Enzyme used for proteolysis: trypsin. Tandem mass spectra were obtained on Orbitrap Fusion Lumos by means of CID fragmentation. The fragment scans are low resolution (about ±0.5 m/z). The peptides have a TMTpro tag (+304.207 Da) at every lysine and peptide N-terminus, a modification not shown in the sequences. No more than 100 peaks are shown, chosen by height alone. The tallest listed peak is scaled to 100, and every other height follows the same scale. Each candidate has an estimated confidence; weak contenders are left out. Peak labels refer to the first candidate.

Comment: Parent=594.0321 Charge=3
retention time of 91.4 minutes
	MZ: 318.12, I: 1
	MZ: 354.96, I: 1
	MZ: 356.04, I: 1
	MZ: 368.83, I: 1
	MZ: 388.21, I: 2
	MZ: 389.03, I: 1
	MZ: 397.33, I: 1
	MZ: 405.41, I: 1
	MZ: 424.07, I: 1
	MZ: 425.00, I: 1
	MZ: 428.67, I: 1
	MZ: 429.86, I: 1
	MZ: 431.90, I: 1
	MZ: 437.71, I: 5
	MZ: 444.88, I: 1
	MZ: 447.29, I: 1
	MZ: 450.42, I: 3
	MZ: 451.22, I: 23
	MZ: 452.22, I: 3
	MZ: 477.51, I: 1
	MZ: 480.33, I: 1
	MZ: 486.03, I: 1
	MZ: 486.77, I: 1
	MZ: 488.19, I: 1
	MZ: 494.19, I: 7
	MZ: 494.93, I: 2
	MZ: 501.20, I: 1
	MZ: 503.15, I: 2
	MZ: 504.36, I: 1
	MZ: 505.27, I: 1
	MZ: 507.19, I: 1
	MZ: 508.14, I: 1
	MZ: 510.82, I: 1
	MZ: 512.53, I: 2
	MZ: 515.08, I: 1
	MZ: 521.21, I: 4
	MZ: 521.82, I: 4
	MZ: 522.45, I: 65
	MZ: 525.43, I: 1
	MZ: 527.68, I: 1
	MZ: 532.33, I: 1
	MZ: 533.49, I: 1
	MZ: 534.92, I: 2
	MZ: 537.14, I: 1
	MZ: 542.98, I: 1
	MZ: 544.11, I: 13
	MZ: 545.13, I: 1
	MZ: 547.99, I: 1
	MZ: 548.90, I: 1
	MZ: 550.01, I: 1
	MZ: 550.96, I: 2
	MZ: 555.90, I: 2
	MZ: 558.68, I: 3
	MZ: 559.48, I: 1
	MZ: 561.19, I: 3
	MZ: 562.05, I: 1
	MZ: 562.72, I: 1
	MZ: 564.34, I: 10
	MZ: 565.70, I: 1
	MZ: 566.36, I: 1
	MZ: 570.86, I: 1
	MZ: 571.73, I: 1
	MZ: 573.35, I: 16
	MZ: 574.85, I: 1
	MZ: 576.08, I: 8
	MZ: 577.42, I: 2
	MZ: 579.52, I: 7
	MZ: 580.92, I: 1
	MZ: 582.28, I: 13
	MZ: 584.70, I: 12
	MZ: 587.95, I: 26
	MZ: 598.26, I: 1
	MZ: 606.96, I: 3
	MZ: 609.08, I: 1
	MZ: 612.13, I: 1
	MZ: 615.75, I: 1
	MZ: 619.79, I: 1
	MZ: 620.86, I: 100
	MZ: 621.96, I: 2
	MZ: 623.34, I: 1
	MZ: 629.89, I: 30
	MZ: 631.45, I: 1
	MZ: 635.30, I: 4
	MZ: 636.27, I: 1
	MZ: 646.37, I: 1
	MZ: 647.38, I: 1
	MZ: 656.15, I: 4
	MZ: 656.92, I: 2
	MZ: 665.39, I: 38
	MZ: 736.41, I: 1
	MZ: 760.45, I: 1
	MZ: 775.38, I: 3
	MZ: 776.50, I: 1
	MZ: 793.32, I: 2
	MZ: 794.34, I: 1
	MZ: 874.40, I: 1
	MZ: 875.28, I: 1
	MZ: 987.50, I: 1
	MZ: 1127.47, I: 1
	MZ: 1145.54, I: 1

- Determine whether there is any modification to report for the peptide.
  No.

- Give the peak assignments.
  451.22 is y1, 522.45 is y2, 635.30 is y3, 437.71 is b5^2+, 494.19 is b6^2+, 573.35 is b8^2+, 629.89 is b9^2+, 665.39 is b10^2+, 775.38 is y5-18, 388.21 is y5-18^2+, 564.34 is b8-18^2+, 620.86 is b9-18^2+, 587.95 is precursor-18^3+, 452.22 is y1 iso1, 636.27 is y3 iso1, 776.50 is y5-18 iso1

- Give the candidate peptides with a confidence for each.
  DLINNLGTIAK (99%)

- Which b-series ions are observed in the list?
  b5, b6, b8, b9 and b10.

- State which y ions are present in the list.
  y1, y2 and y3.